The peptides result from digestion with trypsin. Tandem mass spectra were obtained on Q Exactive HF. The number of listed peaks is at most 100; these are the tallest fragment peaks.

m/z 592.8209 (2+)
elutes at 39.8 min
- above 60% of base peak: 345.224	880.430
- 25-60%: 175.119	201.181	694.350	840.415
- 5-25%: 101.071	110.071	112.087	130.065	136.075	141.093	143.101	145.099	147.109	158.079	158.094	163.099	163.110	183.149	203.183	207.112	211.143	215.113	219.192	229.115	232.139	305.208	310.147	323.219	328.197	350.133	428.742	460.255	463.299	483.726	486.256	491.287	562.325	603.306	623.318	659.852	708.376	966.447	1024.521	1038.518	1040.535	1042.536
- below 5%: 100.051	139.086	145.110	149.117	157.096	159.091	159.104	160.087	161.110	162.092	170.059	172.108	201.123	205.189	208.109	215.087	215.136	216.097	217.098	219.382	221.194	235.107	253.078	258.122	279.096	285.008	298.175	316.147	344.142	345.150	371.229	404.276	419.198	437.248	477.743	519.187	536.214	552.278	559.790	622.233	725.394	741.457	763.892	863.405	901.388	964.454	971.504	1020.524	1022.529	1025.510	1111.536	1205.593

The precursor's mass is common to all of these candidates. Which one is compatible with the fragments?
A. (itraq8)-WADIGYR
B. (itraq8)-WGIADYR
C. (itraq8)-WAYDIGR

C

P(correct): 0.99
Peak annotations: y1 = 175.119, y2 = 232.139, y3 = 345.224, y4 = 460.255, y5 = 623.318, y6 = 694.350, b1 = 491.287, b2 = 562.325, b3 = 725.394, b4 = 840.415, y1-NH3 = 158.094, y2-NH3 = 215.113, y3-NH3 = 328.197, a1 = 463.299, AYD internal = 350.133, immonium R-NH3 = 112.087, immonium Y = 136.075, immonium W = 159.091